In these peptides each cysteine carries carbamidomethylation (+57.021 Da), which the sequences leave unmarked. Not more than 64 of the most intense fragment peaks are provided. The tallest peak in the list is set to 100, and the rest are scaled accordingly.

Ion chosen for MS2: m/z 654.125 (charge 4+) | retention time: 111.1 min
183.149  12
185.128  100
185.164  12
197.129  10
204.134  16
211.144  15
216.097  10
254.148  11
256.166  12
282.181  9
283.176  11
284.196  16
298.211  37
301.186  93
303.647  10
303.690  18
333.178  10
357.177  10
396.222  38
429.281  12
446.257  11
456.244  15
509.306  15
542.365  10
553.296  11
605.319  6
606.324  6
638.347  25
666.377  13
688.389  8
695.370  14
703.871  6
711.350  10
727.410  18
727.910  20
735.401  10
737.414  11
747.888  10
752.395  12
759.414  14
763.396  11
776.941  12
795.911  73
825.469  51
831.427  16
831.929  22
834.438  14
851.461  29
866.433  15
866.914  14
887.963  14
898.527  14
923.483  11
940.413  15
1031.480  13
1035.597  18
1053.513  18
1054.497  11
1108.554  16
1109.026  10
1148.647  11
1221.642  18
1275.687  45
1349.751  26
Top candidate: VGN(+0.98)ALPLANIPVGTFIHNIELKPGK (confidence 95%)
Formula: C121H197N31O33
Monoisotopic mass: 2612.4690 Da
Bond coverage: 14 of 24
Protein match: Large ribosomal subunit protein uL2 (rplB, A0AAX1K108)
Order not fixed by the main ion series: V1-L5, G13-I16, N18-E20, G24-K25
Peak labels: y2 at 204.134; y3 at 301.186; y4 at 429.281; y5 at 542.365; y8 at 898.527; y9 at 1035.597; y13²⁺ at 727.410; y14²⁺ at 776.941; y15²⁺ at 825.469; b5 at 456.244; b6 at 553.296; b7 at 666.377; b8 at 737.414; b9 at 851.461; y3-H2O at 283.176; b9-NH3 at 834.438; b22-NH3²⁺ at 1148.647; internal PVG at 254.148; internal ALP at 282.181; internal NIE at 357.177; internal PLAN at 396.222; internal PLANI at 509.306; y13²⁺+i at 727.910

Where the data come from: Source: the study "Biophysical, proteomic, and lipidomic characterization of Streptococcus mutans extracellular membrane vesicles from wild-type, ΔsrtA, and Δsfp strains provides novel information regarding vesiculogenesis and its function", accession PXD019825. The biological material was derived from Streptococcus mutans serotype C. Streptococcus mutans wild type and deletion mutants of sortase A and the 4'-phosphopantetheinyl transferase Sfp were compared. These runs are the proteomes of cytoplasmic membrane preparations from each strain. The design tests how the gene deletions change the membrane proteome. Sample details: material: cytoplasmic membrane; medium: Terleckyj defined medium; genotype: wild type. The peptides come from proteins digested with trypsin. Mass spectrometer used: Q Exactive HF.